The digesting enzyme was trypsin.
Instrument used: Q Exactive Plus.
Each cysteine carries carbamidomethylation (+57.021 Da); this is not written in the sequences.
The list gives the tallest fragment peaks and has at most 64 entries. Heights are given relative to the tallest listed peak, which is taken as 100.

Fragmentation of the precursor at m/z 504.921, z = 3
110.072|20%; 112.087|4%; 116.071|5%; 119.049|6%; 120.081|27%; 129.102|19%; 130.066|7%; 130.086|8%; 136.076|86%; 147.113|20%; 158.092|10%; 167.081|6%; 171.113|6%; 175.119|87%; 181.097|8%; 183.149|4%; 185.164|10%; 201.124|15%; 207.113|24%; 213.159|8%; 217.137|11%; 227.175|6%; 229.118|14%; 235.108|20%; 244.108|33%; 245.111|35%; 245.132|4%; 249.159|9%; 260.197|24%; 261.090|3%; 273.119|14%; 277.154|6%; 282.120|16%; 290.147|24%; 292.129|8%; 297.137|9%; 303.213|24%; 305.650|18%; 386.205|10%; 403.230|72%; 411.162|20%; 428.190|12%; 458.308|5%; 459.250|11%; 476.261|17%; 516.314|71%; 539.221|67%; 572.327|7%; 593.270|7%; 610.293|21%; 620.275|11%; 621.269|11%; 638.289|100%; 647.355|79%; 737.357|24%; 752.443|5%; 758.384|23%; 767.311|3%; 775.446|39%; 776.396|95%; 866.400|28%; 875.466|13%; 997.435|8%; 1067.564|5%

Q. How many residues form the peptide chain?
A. Number of residues: 13.

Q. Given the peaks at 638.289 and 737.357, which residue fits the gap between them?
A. Delta = 99.068; match: valine (V) (residue mass 99.068).

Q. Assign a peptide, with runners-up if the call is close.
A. {"SGHEQVVEMLLDR": "99%"}

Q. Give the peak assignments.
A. 110.072 is immonium H | 112.087 is immonium R-NH3 | 158.092 is y1-NH3 | 175.119 is y1 | 201.124 is int(VE-CO) | 217.137 is int(ML-CO) | 227.175 is int(LL) | 229.118 is int(VE) | 245.132 is int(ML) | 261.090 is int(EM) | 273.119 is y2-NH3 | 282.120 is b3 | 290.147 is y2 | 386.205 is y3-NH3 | 403.230 is y3 | 411.162 is b4 | 516.314 is y4 | 539.221 is b5 | 610.293 is a6 | 620.275 is b6-H2O | 621.269 is b6-NH3 | 638.289 is b6 | 647.355 is y5 | 737.357 is b7 | 758.384 is y6-H2O | 776.396 is y6 | 866.400 is b8 | 875.466 is y7 | 997.435 is b9

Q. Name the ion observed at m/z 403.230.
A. Identity of m/z 403.230: y3 - the last 3 residues (LDR), charge 1+.

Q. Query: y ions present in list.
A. y1, y2, y3, y4, y5, y6 and y7.

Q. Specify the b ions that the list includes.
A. b3, b4, b5, b6, b7, b8 and b9.

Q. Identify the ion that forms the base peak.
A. Ion b6 is the peak at m/z 638.289: the first 6 residues (SGHEQV), charge 1+.